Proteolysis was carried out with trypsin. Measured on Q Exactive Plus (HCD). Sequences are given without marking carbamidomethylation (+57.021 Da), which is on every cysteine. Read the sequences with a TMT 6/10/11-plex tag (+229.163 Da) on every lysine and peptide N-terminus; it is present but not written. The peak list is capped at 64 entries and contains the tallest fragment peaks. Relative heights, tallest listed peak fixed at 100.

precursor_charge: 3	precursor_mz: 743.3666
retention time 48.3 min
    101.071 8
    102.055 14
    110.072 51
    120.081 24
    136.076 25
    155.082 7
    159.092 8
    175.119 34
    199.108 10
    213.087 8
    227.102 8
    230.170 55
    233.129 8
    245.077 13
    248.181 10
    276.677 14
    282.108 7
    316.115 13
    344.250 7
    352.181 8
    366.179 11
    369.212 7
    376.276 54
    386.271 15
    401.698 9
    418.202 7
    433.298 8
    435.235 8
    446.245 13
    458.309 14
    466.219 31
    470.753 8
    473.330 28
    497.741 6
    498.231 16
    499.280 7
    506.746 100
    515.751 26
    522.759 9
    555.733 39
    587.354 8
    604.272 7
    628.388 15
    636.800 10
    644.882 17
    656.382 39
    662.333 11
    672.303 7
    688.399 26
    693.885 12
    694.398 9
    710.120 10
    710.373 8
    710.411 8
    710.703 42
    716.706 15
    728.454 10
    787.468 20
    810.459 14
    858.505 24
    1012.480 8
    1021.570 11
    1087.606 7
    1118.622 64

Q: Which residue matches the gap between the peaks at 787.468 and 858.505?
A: The spacing comes out at 71.037. That corresponds to alanine (A), residue mass 71.037.

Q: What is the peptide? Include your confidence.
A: {"RPS[+79.9663]ANCDPYAVTEAIVR": "99%"}

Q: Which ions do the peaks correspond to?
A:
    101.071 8 n/a
    102.055 14 immonium E
    110.072 51 n/a
    120.081 24 n/a
    136.076 25 immonium Y
    155.082 7 n/a
    159.092 8 n/a
    175.119 34 y1
    199.108 10 n/a
    213.087 8 internal-DP
    227.102 8 n/a
    230.170 55 whole tag
    233.129 8 n/a
    245.077 13 n/a
    248.181 10 n/a
    276.677 14 b3-H3PO4^2
    282.108 7 n/a
    316.115 13 n/a
    344.250 7 n/a
    352.181 8 b4-H2O^2
    366.179 11 n/a
    369.212 7 n/a
    376.276 54 n/a
    386.271 15 b1
    401.698 9 n/a
    418.202 7 b5^2
    433.298 8 n/a
    435.235 8 n/a
    446.245 13 n/a
    458.309 14 y4
    466.219 31 n/a
    470.753 8 n/a
    473.330 28 n/a
    497.741 6 n/a
    498.231 16 n/a
    499.280 7 n/a
    506.746 100 b7-H3PO4^2
    515.751 26 n/a
    522.759 9 n/a
    555.733 39 b7^2
    587.354 8 y5
    604.272 7 n/a
    628.388 15 n/a
    636.800 10 b9-H3PO4^2
    644.882 17 n/a
    656.382 39 n/a
    662.333 11 n/a
    672.303 7 n/a
    688.399 26 y6
    693.885 12 n/a
    694.398 9 n/a
    710.120 10 n/a
    710.373 8 n/a
    710.411 8 n/a
    710.703 42 parent-H3PO4^3
    716.706 15 n/a
    728.454 10 n/a
    787.468 20 y7
    810.459 14 n/a
    858.505 24 y8
    1012.480 8 b7-H3PO4
    1021.570 11 y9
    1087.606 7 n/a
    1118.622 64 y10

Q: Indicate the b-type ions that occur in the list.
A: b1, b5 and b7.

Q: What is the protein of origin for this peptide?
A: Glutamine synthetase (Glul, P15105), residues 341 to 357 (other genes whose proteins hold it: 1).

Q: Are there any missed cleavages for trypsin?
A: None.